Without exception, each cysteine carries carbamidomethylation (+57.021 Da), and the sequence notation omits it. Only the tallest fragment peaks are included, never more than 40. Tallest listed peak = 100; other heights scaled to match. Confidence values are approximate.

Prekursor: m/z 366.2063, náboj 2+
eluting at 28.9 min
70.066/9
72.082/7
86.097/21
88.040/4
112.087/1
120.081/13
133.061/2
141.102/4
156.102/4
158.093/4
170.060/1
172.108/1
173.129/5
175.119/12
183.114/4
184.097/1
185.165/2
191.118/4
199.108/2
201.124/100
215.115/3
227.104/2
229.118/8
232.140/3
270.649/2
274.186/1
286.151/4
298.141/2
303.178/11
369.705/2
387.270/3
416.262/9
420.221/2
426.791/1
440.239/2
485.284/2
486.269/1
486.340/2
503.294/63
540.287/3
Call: DISLAGR
Confidence: confident, 99%
Molecular formula: C30H54N10O11 | Calculated mass: 730.3974 Da | Error: +0.9 ppm | Bond coverage: 5 of 6 | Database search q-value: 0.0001 | Protein match: Isocitrate dehydrogenase [NADP] (icd, Q0RKL6) | Measured neutral mass: 730.398 Da
Peak annotations: 201.12 a2, 503.29 y5, 86.10 L/I immonium, 175.12 y1, 303.18 y3, 416.26 y4, 229.12 b2, 286.15 y3-NH3, 158.09 y1-NH3, 88.04 a1, 215.12 y2-NH3, 232.14 y2, 298.14 b3-H2O, 485.28 y5-H2O, 112.09 R-NH3 immonium, 486.27 y5-NH3

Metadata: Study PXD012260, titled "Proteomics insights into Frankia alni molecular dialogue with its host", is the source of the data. The sample originates from Frankia alni ACN14a. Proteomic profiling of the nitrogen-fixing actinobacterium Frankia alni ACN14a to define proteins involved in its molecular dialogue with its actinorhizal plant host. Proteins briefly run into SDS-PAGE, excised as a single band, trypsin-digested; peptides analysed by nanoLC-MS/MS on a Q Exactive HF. Recorded for this sample: strain: ACN14a. Protein cleavage by trypsin.